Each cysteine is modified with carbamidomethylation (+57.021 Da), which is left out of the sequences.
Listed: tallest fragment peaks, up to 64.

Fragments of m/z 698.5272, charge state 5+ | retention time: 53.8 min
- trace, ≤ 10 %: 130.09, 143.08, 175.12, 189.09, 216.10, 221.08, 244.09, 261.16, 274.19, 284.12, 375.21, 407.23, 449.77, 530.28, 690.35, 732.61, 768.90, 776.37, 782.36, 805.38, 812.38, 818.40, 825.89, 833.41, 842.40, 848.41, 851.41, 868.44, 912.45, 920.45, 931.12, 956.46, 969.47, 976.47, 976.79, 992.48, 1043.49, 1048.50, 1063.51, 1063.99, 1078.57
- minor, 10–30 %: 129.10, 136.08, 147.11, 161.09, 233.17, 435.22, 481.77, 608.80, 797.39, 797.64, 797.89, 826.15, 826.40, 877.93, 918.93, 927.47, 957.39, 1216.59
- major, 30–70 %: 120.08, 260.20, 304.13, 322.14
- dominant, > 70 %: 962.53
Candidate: TSNPYHHDQLDRIFNVMGFPADKDWEDIK, 90%
PTMs: none
Calculated mass: 3487.6255 Da
Precursor mass error: -7.4 ppm
Explained intensity: 35%
Bond coverage: 10 of 28
From protein: Cyclin-dependent kinase 8 (CDK8, P49336)
Neutral mass: 3487.600 Da
What each peak is:
120.08 → immonium F
129.10 → y1-H2O
130.09 → y1-NH3
136.08 → immonium Y
147.11 → y1
161.09 → a2
189.09 → b2
260.20 → y2
284.12 → int(PAD)
375.21 → int(IFN)
608.80 → y10++
690.35 → y5
776.37 → y13++
805.38 → y6
825.89 → y14++
826.40 → y14++ iso1
969.47 → b16++
1048.50 → y8
1063.51 → b18++
1216.59 → y10

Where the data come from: The sample is from Homo sapiens. Enzyme used for proteolysis: trypsin. Ion dissociation was performed by HCD.